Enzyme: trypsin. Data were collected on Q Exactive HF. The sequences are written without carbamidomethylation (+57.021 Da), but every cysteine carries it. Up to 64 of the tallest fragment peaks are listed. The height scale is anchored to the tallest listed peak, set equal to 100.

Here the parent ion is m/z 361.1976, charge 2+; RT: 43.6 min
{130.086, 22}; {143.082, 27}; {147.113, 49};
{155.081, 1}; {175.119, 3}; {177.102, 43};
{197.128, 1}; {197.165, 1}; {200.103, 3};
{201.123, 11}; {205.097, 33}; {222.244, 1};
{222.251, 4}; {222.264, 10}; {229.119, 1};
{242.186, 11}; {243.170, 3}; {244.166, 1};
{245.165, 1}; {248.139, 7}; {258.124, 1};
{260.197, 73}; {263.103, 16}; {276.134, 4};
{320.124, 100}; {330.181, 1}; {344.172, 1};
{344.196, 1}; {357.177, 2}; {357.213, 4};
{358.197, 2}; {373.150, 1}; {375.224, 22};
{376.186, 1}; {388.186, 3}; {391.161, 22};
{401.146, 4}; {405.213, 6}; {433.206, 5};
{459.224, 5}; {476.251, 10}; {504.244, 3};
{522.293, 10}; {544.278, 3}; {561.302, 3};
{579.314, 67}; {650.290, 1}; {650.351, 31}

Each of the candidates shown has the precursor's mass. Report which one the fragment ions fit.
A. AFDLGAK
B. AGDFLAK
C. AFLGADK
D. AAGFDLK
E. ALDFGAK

The answer is AAGFDLK, option D. Series b and y, matched ions: 3 for A, 4 for B, 2 for C, 8 for D and 3 for E.

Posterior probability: 99%
Interpreted peaks: internal GFD (320.124), y2 (260.197), y5 (579.314), y1 (147.113), internal GF-CO (177.102), internal GF (205.097), y6 (650.351), b2 (143.082), y1-NH3 (130.086), y3 (375.224), internal AGFD (391.161), internal FD (263.103), y2-H2O (242.186), internal DL-CO (201.123), y4 (522.293), internal GFDL (433.206), internal AGF (276.134), y3-H2O (357.213), b3 (200.103), y5-H2O (561.302), y2-NH3 (243.170), y3-NH3 (358.197), internal DL (229.119), internal FDL (376.186)